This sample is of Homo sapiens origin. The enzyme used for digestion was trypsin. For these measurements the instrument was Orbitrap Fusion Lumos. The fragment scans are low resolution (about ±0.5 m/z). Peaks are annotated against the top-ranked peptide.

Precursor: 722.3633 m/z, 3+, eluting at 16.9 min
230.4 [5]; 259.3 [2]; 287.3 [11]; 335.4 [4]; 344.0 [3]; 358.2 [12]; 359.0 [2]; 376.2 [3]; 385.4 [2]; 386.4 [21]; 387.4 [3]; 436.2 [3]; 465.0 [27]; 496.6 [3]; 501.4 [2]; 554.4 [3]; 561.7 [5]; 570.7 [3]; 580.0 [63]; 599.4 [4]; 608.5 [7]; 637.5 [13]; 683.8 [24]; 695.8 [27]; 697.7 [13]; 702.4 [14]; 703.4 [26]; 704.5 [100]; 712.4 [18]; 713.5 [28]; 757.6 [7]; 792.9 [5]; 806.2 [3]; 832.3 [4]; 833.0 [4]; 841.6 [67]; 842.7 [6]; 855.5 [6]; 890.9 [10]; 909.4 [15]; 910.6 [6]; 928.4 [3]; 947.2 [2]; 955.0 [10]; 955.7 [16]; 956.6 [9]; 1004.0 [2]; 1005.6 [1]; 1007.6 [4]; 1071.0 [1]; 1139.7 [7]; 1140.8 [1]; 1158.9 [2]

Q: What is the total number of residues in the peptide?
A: It has 17 residues.

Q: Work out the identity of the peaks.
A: y1 (376.2); y4²⁺ (344.0); y7 (928.4); y7²⁺ (465.0); y9²⁺ (580.0); y10²⁺ (637.5); y13²⁺ (806.2); b1 (287.3); b2 (386.4); b4 (554.4); b8 (1007.6); y13-H3PO4²⁺ (757.6); y14-H3PO4²⁺ (792.9); y14-H2O²⁺ (833.0); b8-H3PO4 (909.4); b10-H3PO4 (1139.7); a1 (259.3); a2 or y1-H2O (358.2); y15-H3PO4²⁺ or y14²⁺ (841.6); y15²⁺ or y16-H3PO4²⁺ (890.9); b2 M+1 (387.4); b10-H3PO4 M+1 (1140.8)

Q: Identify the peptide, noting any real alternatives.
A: (tmt)-GVPAGNS(ph)DTEGGQPGRK(tmt) (confidence 0.98)

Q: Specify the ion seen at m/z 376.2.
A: For m/z 376.2, the assignment is y1: the last residue (K), charge 1+.

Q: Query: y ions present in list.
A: y1, y4, y7, y9, y10 and y13.

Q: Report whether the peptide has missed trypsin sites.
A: 1 left uncut: after R16.